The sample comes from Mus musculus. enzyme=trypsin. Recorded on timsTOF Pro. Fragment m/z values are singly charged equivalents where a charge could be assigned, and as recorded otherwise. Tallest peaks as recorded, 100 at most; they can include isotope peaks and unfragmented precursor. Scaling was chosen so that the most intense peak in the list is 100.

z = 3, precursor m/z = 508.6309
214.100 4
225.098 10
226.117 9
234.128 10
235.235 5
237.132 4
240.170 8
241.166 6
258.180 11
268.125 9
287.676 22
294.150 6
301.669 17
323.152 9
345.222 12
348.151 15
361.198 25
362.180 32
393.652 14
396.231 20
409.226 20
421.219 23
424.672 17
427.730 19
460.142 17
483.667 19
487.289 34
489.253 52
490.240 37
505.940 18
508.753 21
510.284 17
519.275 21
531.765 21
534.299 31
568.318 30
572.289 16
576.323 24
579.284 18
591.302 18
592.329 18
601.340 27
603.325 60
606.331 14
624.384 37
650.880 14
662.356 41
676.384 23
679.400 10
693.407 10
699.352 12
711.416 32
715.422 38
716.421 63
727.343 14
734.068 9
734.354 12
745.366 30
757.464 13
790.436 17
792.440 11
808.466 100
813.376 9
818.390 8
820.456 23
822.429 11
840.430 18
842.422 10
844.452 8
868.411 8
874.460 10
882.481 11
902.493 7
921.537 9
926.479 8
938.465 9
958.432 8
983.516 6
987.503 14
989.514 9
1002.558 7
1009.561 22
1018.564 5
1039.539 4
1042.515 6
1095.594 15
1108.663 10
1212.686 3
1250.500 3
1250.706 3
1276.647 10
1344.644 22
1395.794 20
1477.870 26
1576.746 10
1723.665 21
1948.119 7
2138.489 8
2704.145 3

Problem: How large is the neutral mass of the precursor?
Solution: Evaluating 3 × (m/z − 1.00728) gives 1522.871 Da.

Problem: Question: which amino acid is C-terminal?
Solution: Lysine (K)

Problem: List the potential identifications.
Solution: [Gln->pyro-Glu]-QLHQLLPSHVLQK
P(correct): 0.99
Runners-up: none

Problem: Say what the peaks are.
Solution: b3 at 362.180 | y7-NH3++ at 396.231 | int. PSHV at 421.219 | b4 at 490.240 | b9-H2O++ at 510.284 | b9++ at 519.275 | int. PSHVL at 534.299 | b5 at 603.325 | y5 at 624.384 | int. PSHVLQ at 662.356 | y6-H2O at 693.407 | y6 at 711.416 | b6 at 716.421 | y7 at 808.466 | b8-H2O at 882.481 | y8 at 921.537 | y12-NH3 at 1395.794

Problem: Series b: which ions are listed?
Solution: b3, b4, b5, b6 and b9.

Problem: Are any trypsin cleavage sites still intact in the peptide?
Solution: No, none.

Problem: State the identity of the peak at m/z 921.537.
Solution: That peak, m/z 921.537, is y8: the last 8 residues (LPSHVLQK), charge 1+.